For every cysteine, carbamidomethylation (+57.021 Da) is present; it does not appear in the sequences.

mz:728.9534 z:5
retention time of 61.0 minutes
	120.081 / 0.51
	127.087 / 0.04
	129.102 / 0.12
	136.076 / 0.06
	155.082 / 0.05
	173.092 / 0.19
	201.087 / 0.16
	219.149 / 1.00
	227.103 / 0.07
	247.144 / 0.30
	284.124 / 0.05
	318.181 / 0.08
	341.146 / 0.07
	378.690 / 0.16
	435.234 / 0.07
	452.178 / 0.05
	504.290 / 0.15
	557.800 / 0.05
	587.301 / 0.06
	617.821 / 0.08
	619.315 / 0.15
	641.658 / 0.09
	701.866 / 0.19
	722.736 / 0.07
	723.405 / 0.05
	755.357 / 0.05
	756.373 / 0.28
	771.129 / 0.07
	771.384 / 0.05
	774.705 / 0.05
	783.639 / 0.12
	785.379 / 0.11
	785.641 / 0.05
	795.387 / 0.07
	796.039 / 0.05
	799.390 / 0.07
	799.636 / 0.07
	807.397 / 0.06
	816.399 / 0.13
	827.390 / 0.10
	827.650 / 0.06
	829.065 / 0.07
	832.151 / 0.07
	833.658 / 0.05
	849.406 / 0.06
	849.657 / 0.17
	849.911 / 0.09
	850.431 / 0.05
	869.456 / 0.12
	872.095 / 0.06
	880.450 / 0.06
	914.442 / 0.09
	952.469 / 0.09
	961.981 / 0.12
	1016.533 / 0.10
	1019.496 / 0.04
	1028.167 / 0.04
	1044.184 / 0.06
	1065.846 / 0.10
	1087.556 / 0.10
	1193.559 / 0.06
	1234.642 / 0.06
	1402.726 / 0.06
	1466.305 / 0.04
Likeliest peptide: FVAEGGPELEKVAM[Oxidation]EDYKDNPAFAFLHDKNSR - very likely
Calculated mass: 3639.7304 Da | Bond coverage: 15 of 31 | Source protein: SURP and G-patch domain-containing protein 1 (SUGP1, Q8IWZ8) | Position in protein: 198-229 | Neutral mass: 3639.731 Da | Residues the ladder does not order: F1-V2, E4-L9, E10-E15, D19-N20, P21-A22, K29-R32
Fragment annotation: 504.290 y4; 619.315 y5; 756.373 y6; 378.690 y6^2; 869.456 y7; 435.234 y7^2; 1016.533 y8; 1087.556 y9; 1234.642 y10; 617.821 y10^2; 1402.726 y12; 701.866 y12^2; 816.399 y14^2; 880.450 y15^2; 587.301 y15^3; 961.981 y16^2; 641.658 y16^3; 1019.496 y17^2; 914.442 y23^3; 247.144 b2; 318.181 b3; 807.397 y14-H2O^2; 219.149 a2; 127.087 internal GP-CO; 155.082 internal GP; 173.092 internal AE-CO; 201.087 internal AE; 227.103 internal PE; 284.124 internal GPE; 341.146 internal EGGP; 120.081 immonium F; 136.076 immonium Y

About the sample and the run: Sample from Homo sapiens. Digestion protease: trypsin. The spectra were recorded with HCD fragmentation.